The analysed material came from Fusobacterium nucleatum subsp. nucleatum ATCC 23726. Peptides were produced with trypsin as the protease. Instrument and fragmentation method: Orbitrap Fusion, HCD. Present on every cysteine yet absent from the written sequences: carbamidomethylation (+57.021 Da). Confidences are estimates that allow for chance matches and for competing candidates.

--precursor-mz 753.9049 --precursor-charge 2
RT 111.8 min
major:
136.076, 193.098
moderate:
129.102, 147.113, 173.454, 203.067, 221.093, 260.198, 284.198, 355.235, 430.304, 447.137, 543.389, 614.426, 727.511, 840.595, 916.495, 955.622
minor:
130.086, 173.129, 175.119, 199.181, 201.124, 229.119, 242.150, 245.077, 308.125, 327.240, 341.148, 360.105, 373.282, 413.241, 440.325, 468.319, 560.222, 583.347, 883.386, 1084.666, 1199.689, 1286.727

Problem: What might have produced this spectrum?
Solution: GYSDEDLLALGLIK
Posterior probability: 0.99
Not ruled out: -

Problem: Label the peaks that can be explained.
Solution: 147.11 (y1); 260.20 (y2); 373.28 (y3); 430.30 (y4); 543.39 (y5); 614.43 (y6); 727.51 (y7); 840.60 (y8); 955.62 (y9); 1084.67 (y10); 1199.69 (y11); 1286.73 (y12); 221.09 (b2); 308.13 (b3); 129.10 (y1-H2O); 130.09 (y1-NH3); 193.10 (a2); 201.12 (internal DL-CO); 203.07 (internal SD); 229.12 (internal DL); 242.15 (internal ALG); 245.08 (internal DE); 284.20 (internal LGL); 355.24 (internal LALG); 360.11 (internal DED); 413.24 (internal DLLA); 447.14 (internal SDED); 136.08 (Y immonium)

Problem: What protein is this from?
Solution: DNA primase (dnaG, D5RBS5), residues 170 to 183.

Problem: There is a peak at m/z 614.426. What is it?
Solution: m/z 614.426 represents y6, namely the last 6 residues (ALGLIK), charge 1+.

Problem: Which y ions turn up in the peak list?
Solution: y1, y2, y3, y4, y5, y6, y7, y8, y9, y10, y11 and y12.

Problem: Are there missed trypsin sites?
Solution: No missed cleavages.